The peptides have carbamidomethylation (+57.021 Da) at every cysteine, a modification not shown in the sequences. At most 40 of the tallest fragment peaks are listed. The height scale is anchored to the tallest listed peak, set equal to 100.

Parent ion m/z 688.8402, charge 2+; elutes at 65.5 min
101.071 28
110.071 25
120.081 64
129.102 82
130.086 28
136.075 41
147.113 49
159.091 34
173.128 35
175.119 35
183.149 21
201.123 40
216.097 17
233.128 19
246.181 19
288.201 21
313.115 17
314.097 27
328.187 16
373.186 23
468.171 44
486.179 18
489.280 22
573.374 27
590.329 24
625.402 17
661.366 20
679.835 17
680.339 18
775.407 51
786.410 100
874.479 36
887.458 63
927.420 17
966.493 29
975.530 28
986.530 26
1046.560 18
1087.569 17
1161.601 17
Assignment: QSDATVNATGWVK
Probability: 0.90
Elemental formula: C59H93N17O21
Theoretical neutral mass: 1375.6732 Da
Mass error: -5.3 ppm
Matched intensity: 53%
Bonds covered: 10 of 12
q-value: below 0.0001
Stretches of unproven order: Q1-S2, G10-W11
Fragment assignments:
- y1, 147.113
- y2, 246.181
- y4, 489.280
- y5, 590.329
- y6, 661.366
- y7, 775.407
- y8, 874.479
- y9, 975.530
- y10, 1046.560
- y11, 1161.601
- b2, 216.097
- y1-H2O, 129.102
- y1-NH3, 130.086
- b3-H2O, 313.115
- b3-NH3, 314.097
- b5-NH3, 486.179
- b10-H2O, 927.420
- a1, 101.071
- p-H2O++, 679.835
- int(TV-CO), 173.128
- int(TV), 201.123
- W immonium, 159.091
- p-H2O++ iso1, 680.339
Probable second peptide in the scan: AAFTVTPGSEQIR, charge 2, m/z 688.86; its peaks: y1 175.119, y2 288.201, y7 786.410, y8 887.458, y9 986.530, y10 1087.569

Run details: The sample comes from Mytilus edulis. The sample: material: digestive gland mitochondria; extract: phosphoprotein enrichment; treatment: hypoxia-reoxygenation (10 min anoxia, 15 min reoxygenation). The proteins had been digested by trypsin. Instrument used: Q Exactive.